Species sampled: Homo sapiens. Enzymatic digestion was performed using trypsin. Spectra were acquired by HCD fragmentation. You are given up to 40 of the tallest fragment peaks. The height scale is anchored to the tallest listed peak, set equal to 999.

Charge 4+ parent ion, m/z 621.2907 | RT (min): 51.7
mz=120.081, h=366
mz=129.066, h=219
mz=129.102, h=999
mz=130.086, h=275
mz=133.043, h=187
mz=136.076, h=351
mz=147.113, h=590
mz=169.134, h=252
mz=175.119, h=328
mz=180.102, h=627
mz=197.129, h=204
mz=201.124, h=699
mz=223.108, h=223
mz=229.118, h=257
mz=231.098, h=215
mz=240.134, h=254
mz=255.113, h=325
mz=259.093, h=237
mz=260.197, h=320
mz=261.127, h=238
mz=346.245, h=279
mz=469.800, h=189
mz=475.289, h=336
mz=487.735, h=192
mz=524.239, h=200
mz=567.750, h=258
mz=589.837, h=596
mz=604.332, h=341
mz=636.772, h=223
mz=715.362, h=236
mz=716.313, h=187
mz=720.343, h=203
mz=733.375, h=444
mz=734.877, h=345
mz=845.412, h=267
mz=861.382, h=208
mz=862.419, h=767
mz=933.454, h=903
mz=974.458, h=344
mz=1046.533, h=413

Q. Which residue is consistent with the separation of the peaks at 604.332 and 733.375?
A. Observed difference: 129.043. Matching residue: glutamate (E). Residue mass: 129.043.

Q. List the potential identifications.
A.
- LM[+15.9949]EDRIAEC[+57.0215]SSQLAEEEEKAK, 0.99

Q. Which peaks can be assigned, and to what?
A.
  129.102 y1-H2O
  130.086 y1-NH3
  133.043 immonium C(cam)
  147.113 y1
  197.129 b2-CH4SO
  201.124 y2-NH3
  231.098 internal-EE-CO
  259.093 internal-EE
  261.127 b2
  346.245 y3
  475.289 y4
  487.735 b8^2
  567.750 b9^2
  604.332 y5
  715.362 y6-H2O
  733.375 y6
  845.412 b7
  862.419 y7
  933.454 y8
  974.458 b8
  1046.533 y9

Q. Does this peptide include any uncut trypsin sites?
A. missed=2; after R5 and K19.

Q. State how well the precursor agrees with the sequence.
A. The computed m/z is 621.2914; the error is therefore -1.1 ppm.